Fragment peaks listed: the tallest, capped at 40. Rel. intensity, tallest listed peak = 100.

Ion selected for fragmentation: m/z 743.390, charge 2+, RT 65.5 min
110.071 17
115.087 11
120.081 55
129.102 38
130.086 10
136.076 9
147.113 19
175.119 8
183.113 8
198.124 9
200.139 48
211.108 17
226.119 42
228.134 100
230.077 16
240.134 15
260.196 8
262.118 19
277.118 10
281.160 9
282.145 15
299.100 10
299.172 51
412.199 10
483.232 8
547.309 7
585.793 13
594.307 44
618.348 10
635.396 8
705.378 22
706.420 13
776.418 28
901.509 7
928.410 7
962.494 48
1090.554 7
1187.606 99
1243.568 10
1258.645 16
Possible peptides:
1) NLAPQWASAASELK: 99%
Formula: C66H104N18O21 | Cleavages seen: 10 of 13 | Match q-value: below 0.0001 | Protein: Protein disulfide-isomerase A6 homolog (100113567, A0A7M7LJ81) | Neutral mass: 1484.765 Da | Stretches of unproven order: N1-L2, A10-E12
Peak assignments:
110.071 17 ?
115.087 11 ?
120.081 55 ?
129.102 38 y1-H2O
130.086 10 y1-NH3
136.076 9 ?
147.113 19 y1
175.119 8 ?
183.113 8 ?
198.124 9 internal PQ-CO
200.139 48 a2
211.108 17 b2-NH3
226.119 42 internal PQ
228.134 100 b2
230.077 16 ?
240.134 15 ?
260.196 8 y2
262.118 19 ?
277.118 10 ?
281.160 9 b3-H2O
282.145 15 b3-NH3
299.100 10 ?
299.172 51 b3
412.199 10 internal PQW
483.232 8 internal APQW
547.309 7 y5
585.793 13 y11-NH3^2+
594.307 44 y11^2+
618.348 10 y6
635.396 8 ?
705.378 22 y7
706.420 13 ?
776.418 28 y8
901.509 7 ?
928.410 7 ?
962.494 48 y9
1090.554 7 y10
1187.606 99 y11
1243.568 10 ?
1258.645 16 y12

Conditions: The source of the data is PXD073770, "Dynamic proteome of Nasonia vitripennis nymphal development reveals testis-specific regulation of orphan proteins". Species of origin: Nasonia vitripennis. For digestion, trypsin was used. Spectra from Q Exactive HF.